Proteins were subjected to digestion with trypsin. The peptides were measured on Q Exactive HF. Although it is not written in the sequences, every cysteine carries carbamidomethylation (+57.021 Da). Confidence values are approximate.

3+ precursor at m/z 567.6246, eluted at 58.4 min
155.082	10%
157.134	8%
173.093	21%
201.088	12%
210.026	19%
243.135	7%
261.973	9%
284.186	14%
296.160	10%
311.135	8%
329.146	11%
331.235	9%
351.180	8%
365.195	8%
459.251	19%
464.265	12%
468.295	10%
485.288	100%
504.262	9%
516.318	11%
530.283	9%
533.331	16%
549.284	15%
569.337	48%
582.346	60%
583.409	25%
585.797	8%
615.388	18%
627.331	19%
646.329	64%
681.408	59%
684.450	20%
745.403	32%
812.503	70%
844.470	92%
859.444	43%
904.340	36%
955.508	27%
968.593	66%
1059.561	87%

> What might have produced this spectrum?
AEQALESQYVNHLAK (0.99)

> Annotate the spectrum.
173.093 -> a2; 201.088 -> b2; 311.135 -> b3-H2O; 329.146 -> b3; 331.235 -> y3; 351.180 -> int VNH; 365.195 -> int NHL; 464.265 -> int VNHL; 468.295 -> y4; 530.283 -> y9²⁺; 585.797 -> y10-H2O²⁺; 681.408 -> y6; 844.470 -> y7; 955.508 -> y8-NH3; 1059.561 -> y9

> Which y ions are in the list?
y3, y4, y6, y7 and y9.

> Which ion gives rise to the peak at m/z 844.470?
The signal at m/z 844.470 is annotated y7: the last 7 residues (YVNHLAK), charge 1+.